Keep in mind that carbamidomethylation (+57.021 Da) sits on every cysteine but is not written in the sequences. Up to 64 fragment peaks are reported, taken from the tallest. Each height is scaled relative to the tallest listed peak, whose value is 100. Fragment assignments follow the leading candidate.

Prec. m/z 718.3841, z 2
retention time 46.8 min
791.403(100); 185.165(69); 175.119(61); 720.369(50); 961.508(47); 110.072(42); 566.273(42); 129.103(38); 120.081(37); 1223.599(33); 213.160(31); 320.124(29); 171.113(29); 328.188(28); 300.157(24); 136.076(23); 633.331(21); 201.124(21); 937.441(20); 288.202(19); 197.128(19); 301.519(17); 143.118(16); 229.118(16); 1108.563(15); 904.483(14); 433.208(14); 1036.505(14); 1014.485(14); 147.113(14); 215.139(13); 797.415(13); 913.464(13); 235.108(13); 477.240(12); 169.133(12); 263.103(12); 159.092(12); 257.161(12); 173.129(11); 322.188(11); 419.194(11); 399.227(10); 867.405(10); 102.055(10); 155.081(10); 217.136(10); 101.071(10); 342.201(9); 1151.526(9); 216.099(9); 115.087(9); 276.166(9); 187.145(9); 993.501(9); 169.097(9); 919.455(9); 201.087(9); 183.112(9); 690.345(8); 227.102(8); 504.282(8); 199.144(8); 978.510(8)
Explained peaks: 120.081 immonium F | 143.118 internal GI-CO | 171.113 internal GI | 175.119 y1 | 185.165 a2 | 201.124 internal ID-CO | 213.160 b2 | 216.099 internal NT | 229.118 internal ID | 235.108 internal DF-CO | 263.103 internal DF | 276.166 y2 | 320.124 internal DFG | 328.188 b3 | 433.208 internal IDFG | 477.240 y4 | 633.331 y6 | 720.369 y7 | 791.403 y8 | 904.483 y9 | 961.508 y10 | 1108.563 y11 | 1223.599 y12
Ranked matches:
1) VIDFGIASGVSNTR (prob. 99%)
Theoretical neutral mass: 1434.7467 Da
Matched intensity: 55%
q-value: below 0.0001
Protein's organism: Streptomyces peucetius
Observed mass: 1434.754 Da
Order not fixed by the main ion series: V1-I2, G9-V10, S11-N12

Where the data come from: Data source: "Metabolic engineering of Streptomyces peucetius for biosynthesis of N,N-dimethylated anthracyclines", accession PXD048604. Source species: Streptomyces peucetius subsp. caesius. The proteins underwent trypsin digestion. Acquisition details: instrument Q Exactive HF, fragmentation HCD.